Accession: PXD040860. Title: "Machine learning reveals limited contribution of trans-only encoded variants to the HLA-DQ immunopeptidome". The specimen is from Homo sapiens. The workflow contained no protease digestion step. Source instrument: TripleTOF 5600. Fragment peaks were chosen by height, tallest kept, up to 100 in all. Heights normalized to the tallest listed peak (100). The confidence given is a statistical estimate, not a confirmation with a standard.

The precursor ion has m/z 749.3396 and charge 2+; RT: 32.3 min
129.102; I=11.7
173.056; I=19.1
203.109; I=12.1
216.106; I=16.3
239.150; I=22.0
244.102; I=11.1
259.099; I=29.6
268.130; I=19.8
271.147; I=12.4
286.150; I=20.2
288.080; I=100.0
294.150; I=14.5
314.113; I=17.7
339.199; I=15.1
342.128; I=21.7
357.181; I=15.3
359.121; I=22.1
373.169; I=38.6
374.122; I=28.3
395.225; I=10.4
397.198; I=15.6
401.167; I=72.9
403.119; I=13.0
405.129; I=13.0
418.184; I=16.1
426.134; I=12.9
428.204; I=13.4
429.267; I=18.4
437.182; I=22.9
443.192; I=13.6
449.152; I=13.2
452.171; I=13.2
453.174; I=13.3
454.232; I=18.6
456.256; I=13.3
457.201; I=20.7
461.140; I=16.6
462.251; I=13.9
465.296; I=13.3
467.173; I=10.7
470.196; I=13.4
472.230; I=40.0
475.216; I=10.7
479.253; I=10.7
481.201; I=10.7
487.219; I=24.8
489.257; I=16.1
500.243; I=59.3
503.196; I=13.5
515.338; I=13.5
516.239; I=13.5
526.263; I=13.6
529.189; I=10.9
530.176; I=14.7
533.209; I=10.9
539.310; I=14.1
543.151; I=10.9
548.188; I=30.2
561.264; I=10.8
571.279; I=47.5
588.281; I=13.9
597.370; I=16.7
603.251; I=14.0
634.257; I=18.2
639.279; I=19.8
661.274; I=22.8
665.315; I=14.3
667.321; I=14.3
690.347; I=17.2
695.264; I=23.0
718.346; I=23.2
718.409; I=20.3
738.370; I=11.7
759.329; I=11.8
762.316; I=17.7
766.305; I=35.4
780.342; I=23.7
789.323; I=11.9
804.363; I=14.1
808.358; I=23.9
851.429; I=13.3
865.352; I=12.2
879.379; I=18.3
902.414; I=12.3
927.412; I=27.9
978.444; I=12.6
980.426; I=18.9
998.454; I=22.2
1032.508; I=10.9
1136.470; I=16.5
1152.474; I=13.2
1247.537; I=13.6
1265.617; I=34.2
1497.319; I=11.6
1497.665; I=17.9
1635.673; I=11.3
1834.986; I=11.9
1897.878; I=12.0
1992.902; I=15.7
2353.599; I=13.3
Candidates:
#1 DGDLVAFSSDEELT: 0.99
Precursor mass error: +8.5 ppm
Matched intensity: 30%
Backbone bonds with an ion: 7 of 13
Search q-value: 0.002
Protein: Sequestosome-1 (SQSTM1, Q13501)
Taxon: Homo sapiens
Peak identities: [(780.342, "y(7)"), (927.412, "y(8)"), (998.454, "y(9)"), (173.056, "b(2)"), (288.080, "b(3)"), (401.167, "b(4)"), (500.243, "b(5)"), (571.279, "b(6)"), (718.346, "b(7)"), (1136.470, "b(11)"), (762.316, "y(7)-18"), (980.426, "y(9)-18"), (1247.537, "b(12)-18"), (373.169, "a(4)"), (690.347, "a(7)"), (1497.665, "precursor"), (374.122, "int(DEE)")]